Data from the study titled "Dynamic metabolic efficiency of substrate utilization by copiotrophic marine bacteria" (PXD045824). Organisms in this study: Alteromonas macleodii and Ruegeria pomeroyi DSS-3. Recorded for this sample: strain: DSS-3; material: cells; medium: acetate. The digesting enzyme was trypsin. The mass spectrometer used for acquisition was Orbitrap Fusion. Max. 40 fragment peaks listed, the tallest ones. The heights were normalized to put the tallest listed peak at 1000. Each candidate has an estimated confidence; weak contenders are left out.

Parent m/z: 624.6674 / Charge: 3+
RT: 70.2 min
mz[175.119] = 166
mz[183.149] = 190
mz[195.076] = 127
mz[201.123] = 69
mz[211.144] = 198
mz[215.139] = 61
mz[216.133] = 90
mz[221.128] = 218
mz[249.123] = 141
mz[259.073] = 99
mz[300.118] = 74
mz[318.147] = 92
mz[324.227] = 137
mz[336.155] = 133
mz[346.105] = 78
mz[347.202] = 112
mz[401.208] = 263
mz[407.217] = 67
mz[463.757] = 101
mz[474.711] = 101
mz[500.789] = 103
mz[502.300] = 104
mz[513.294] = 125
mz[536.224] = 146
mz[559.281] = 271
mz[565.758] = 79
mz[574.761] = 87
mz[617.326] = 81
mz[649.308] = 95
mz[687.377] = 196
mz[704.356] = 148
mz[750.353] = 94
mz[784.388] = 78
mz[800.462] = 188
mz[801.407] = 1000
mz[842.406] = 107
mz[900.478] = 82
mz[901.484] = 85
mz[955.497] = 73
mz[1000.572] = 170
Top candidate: QM[Oxidation]SASKPLLVPSDANGLK - 0.90
Modified residues: oxidation on M2
Elemental formula: C80H138N22O27S
Precursor mass error: -1.0 ppm
Explained intensity: 44%
Order not shown by the fragments: Q1-K6, P7-L9, N15-K18
Assignments:
801.41: y8
401.21: y8++
704.36: y7
324.23: internal PLL
842.41: b8-NH3
502.30: y5
259.07: b2-NH3
649.31: b6
216.13: y4++
901.48: y9 iso1
900.48: y9
617.33: y6
784.39: y8-NH3
346.11: b3-NH3
300.12: internal PSD
955.50: b9-NH3
Apparently also in the isolation window: TFSIIKPDATR, 2+, precursor 624.85. Ions: y1 175.12, b2 249.12, b3 336.16, y3 347.20, y5 559.28, y6 687.38, y7 800.46, y9 1000.57